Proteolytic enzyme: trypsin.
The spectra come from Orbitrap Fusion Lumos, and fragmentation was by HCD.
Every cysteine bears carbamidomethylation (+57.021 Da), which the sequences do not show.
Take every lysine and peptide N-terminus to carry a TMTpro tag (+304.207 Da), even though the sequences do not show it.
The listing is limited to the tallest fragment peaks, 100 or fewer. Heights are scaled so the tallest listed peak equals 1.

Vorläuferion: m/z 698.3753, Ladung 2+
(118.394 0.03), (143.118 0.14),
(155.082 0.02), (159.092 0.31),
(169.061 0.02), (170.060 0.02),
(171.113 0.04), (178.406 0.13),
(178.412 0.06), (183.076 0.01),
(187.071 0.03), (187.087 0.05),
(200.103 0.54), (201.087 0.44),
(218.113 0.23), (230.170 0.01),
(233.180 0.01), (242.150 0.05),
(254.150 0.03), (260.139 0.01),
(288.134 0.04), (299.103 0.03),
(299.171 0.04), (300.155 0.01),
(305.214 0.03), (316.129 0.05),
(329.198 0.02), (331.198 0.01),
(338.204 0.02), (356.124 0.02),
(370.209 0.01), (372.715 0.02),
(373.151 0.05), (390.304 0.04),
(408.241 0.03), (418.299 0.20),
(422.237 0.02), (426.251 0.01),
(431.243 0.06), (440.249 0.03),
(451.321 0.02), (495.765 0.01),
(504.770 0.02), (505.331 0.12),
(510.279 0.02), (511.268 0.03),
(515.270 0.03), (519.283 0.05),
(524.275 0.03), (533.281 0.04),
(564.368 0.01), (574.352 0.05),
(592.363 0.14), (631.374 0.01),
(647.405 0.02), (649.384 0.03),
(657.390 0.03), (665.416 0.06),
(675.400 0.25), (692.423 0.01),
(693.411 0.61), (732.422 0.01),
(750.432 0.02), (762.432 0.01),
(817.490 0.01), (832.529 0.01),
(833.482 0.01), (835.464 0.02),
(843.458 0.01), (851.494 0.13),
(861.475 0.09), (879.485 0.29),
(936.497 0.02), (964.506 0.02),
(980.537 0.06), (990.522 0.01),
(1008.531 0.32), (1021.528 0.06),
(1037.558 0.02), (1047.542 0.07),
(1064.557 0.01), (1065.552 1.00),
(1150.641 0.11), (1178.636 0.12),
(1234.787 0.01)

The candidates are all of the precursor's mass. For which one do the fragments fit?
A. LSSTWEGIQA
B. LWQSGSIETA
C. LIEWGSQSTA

Choice A, LSSTWEGIQA. The b and y ions that match come to 10 for A, 1 for B and 1 for C.

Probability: 99%
Assignments:
143.12  internal GI-CO
159.09  imm W
169.06  internal EG-H2O
171.11  internal GI
187.07  internal EG
200.10  y2-H2O
201.09  y2-NH3
218.11  y2
242.15  internal IQ
260.14  internal TW-CO
288.13  internal TW
299.17  internal GIQ
300.16  internal EGI
305.21  intact tag
316.13  internal WE
331.20  y3
370.21  y4-H2O
373.15  internal WEG
390.30  a1
418.30  b1
505.33  b2
564.37  a3
574.35  b3-H2O
592.36  b3
665.42  a4
675.40  b4-H2O
693.41  b4
851.49  a5
861.48  b5-H2O
879.49  b5
980.54  a6
990.52  b6-H2O
1008.53  b6
1037.56  a7
1047.54  b7-H2O
1065.55  b7
1150.64  a8
1178.64  b8